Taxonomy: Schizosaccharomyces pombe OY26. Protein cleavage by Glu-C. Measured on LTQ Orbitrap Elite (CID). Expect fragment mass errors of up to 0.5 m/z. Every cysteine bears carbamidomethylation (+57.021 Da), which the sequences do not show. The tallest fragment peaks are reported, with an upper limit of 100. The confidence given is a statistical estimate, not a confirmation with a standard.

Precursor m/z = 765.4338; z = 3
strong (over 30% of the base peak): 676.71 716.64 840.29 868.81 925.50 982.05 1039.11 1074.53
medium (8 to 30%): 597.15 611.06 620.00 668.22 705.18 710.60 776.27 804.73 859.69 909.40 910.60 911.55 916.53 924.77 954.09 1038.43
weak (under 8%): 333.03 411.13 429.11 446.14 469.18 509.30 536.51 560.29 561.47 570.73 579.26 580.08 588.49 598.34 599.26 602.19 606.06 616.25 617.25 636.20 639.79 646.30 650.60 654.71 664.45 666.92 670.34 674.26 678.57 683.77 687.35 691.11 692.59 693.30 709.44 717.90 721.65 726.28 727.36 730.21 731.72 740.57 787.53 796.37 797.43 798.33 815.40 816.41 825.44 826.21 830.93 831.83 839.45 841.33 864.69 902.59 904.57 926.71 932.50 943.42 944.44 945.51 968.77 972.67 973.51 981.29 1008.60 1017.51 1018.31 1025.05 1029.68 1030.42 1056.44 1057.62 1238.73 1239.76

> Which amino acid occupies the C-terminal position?
Glutamate [E].

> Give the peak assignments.
925.50 (b(19) 2+); 868.81 (b(18) 2+); 982.05 (b(20) 2+); 716.64 (b(22) 3+); 676.71 (b(12) 2+); 1074.53 (b(22) 2+); 840.29 (b(17) 2+); 620.00 (b(11) 2+); 924.77 (b(8)); 776.27 (b(15) 2+); 705.18 (b(13) 2+); 611.06 (b(11)-H2O 2+); 859.69 (b(18)-H2O 2+)

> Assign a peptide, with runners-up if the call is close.
1. IKFVSLVHNTVLGAAGAGILNAE | 99%

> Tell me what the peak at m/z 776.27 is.
m/z 776.27 is assigned as b(15) 2+, that is, the first 15 residues (IKFVSLVHNTVLGAA), charge 2+.

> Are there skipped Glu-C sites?
Zero missed sites.

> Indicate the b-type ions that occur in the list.
b8, b11, b12, b13, b15, b17, b18, b19, b20 and b22.